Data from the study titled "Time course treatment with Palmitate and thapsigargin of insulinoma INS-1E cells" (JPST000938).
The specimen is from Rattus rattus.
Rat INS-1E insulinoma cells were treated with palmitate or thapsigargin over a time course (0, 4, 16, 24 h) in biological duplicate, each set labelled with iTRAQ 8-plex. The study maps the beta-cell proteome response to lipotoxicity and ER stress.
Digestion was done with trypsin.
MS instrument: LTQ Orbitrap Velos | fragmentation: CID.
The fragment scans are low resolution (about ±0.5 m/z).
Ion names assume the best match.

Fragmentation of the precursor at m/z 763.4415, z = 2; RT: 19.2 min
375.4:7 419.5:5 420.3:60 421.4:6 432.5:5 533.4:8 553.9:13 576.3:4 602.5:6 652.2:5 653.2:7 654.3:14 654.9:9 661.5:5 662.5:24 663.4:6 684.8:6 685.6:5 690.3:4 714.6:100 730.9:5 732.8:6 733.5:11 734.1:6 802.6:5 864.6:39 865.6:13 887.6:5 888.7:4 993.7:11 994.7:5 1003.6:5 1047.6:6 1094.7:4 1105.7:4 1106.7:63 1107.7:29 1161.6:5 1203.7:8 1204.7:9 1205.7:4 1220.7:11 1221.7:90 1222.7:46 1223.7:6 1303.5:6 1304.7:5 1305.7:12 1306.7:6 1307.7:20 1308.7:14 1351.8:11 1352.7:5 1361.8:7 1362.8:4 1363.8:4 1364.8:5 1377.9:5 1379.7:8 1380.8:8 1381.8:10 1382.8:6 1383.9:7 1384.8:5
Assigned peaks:
y6 1106.7
b1 420.3
y4 864.6
y6 M+1 1107.7
b3 662.5
y6^2 553.9
y4 M+1 865.6
y5 993.7
b6 1351.8
b5-H2O 1204.7
b2 533.4
b3 M+1 663.4
b1 M+1 421.4
b6 M+1 1352.7
y5 M+1 994.7
b4 1094.7
Rank 1: [iTRAQ8plex]-DLEK[iTRAQ8plex]QER
Chance of being right: 0.95
Molecular formula: C51[13C]14H112N18[15N]2O21
Calculated monoisotopic mass: 1524.8721 Da
Mass error: -2.4 ppm
Bond coverage: 5 of 6
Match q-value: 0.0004
Measured neutral mass: 1524.868 Da